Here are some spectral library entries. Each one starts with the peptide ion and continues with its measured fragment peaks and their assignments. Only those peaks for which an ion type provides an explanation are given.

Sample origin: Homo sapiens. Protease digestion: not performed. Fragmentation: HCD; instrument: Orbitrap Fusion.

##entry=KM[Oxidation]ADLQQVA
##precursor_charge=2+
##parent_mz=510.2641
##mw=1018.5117
84.044, 4934 [imm(Q-NH3)]
84.080, 3919 [imm(K-NH3)]
86.096, 6912 [imm(L/I)]
101.071, 3777 [imm(Q)]
189.123, 4542 [y2]
352.176, 1733 [b6^2]
416.206, 6358 [b7^2]
456.733, 1312 [b8-H2O^2]
462.202, 2141 [b4]
465.740, 10000 [b8^2]
575.287, 4368 [b5]
703.345, 4275 [b6]
767.407, 1014 [b7-CH4SO]
831.404, 8431 [b7]
How sure: 99%

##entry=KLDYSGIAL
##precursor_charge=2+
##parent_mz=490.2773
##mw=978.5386
84.081, 4243 [imm(K-NH3)]
86.096, 10000 [imm(L/I)]
132.102, 7969 [y1]
136.076, 509 [imm(Y)]
203.139, 5913 [y2]
214.192, 338 [a2]
251.103, 409 [internal YS]
279.098, 305 [internal DY]
339.203, 338 [b3-H2O]
357.213, 495 [b3]
389.211, 516 [b7^2]
423.151, 345 [internal DYSG]
424.730, 1727 [b8^2]
481.274, 1667 [precursor-H2O^2]
520.277, 330 [b4]
636.335, 343 [a6]
646.320, 374 [b6-H2O]
664.330, 2368 [b6]
749.419, 1207 [a7]
759.403, 513 [b7-H2O]
777.413, 8447 [b7]
820.456, 378 [a8]
848.451, 7490 [b8]
How sure: 99%

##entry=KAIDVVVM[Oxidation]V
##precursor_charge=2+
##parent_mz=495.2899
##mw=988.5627
84.081, 4663 [imm(K-NH3)]
86.096, 968 [imm(L/I)]
118.086, 2590 [y1]
183.113, 509 [b2-NH3]
201.124, 3276 [y2-CH4SO]
247.112, 1635 [y2-H2O]
265.122, 7080 [y2]
295.214, 584 [b3-H2O]
300.156, 947 [internal AID]
300.193, 732 [y3-CH4SO]
313.224, 1313 [b3]
314.172, 648 [internal DVV]
328.188, 747 [internal IDV]
346.180, 630 [y3-H2O]
363.232, 1161 [b7^2]
364.191, 2303 [y3]
399.225, 632 [internal AIDV]
410.241, 662 [b4-H2O]
427.256, 514 [internal IDVV]
428.252, 1344 [b4]
436.750, 7856 [b8^2]
463.258, 1034 [y4]
463.291, 2603 [precursor-CH4SO^2]
486.285, 566 [precursor-H2O^2]
499.325, 708 [a5]
509.310, 551 [b5-H2O]
527.320, 4778 [b5]
598.394, 1069 [a6]
626.389, 8193 [b6]
697.462, 592 [a7]
725.457, 10000 [b7]
872.492, 3809 [b8]
How sure: 99%

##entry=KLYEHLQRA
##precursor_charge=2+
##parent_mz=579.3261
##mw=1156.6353
84.080, 9796 [imm(K-NH3)]
110.071, 2349 [imm(H)]
112.087, 3756 [imm(R-NH3)]
136.075, 1947 [imm(Y)]
487.301, 2449 [y4]
570.816, 1991 [precursor-NH3^2]
624.359, 4577 [y5]
753.402, 4092 [y6]
916.464, 10000 [y7]
1029.551, 4426 [y8]
How sure: 99%

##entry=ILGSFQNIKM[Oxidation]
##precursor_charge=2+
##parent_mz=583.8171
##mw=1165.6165
84.081, 713 [imm(K-NH3)]
86.096, 8939 [imm(L/I)]
120.081, 1731 [imm(F)]
166.053, 1447 [y1]
171.113, 681 [internal LG]
199.181, 7492 [a2]
227.176, 3515 [b2]
230.150, 662 [y2-CH4SO]
243.109, 668 [internal QN]
276.135, 1131 [internal FQ]
284.197, 684 [b3]
294.148, 3845 [y2]
390.178, 487 [internal FQN]
407.233, 739 [y3]
470.732, 648 [y8^2]
521.276, 1218 [y4]
527.274, 980 [y9^2]
574.810, 496 [precursor-H2O^2]
575.309, 632 [precursor-H2O^2 isotope]
632.310, 550 [y5-NH3]
649.334, 935 [y5]
760.399, 476 [b7]
796.402, 1364 [y6]
873.484, 971 [b8]
876.457, 2980 [y8-CH4SO]
883.434, 977 [y7]
922.445, 523 [y8-H2O]
923.434, 503 [y8-NH3]
940.456, 10000 [y8]
989.541, 530 [y9-CH4SO]
1001.579, 704 [b9]
1053.539, 1440 [y9]
How sure: 99%